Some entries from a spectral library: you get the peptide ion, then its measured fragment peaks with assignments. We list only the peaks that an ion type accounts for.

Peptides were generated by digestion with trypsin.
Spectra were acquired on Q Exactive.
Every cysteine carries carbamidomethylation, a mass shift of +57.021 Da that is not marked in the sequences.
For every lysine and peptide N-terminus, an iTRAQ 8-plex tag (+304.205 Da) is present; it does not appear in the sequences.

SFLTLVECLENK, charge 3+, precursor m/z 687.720
133.043 : 390 (Imm-C(cam))
215.139 : 92 (internal-LT)
272.069 : 72 (internal-EC-H2O)
290.081 : 123 (internal-EC)
305.209 : 347 (whole tag)
392.240 : 344 (b1)
451.314 : 573 (y1)
521.298 : 189 (b2-H2O)
539.310 : 470 (b2)
565.358 : 599 (y2)
624.401 : 95 (a3)
652.394 : 590 (b3)
676.387 : 118 (y3-H2O)
694.396 : 530 (y3)
735.431 : 999 (b4-H2O)
753.441 : 911 (b4)
807.482 : 121 (y4)
848.516 : 280 (b5-H2O)
866.526 : 859 (b5)
965.591 : 272 (b6)
1094.624 : 375 (b7)
Estimated confidence: firm, 99%

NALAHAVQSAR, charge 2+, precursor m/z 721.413
110.072 : 597 (Imm-H)
175.119 : 657 (y1)
305.210 : 102 (whole tag)
333.187 : 103 (y3)
406.239 : 101 (b5(2+))
419.255 : 999 (b1)
441.760 : 200 (b6(2+))
461.248 : 99 (y4)
462.295 : 239 (a2)
490.293 : 535 (b2)
491.289 : 205 (b7(2+))
560.316 : 99 (y5)
603.377 : 375 (b3)
631.350 : 272 (y6)
674.408 : 286 (b4)
712.893 : 304 (prec-NH3(2+))
768.414 : 436 (y7)
839.446 : 542 (y8)
882.517 : 149 (b6)
952.520 : 358 (y9)
1023.577 : 367 (y10)
Estimated confidence: firm, 99%

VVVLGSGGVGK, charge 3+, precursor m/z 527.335
129.102 : 210 (internal-GV-CO)
157.097 : 57 (internal-GV)
202.082 : 52 (internal-GSG)
305.208 : 213 (whole tag)
404.276 : 696 (b1)
451.313 : 322 (y1)
503.346 : 802 (b2)
508.335 : 999 (y2)
574.414 : 51 (a3)
602.413 : 728 (b3)
607.398 : 47 (y3)
664.423 : 96 (y4)
715.494 : 140 (b4)
721.448 : 58 (y5)
772.519 : 96 (b5)
973.581 : 136 (b8)
Estimated confidence: firm, 99%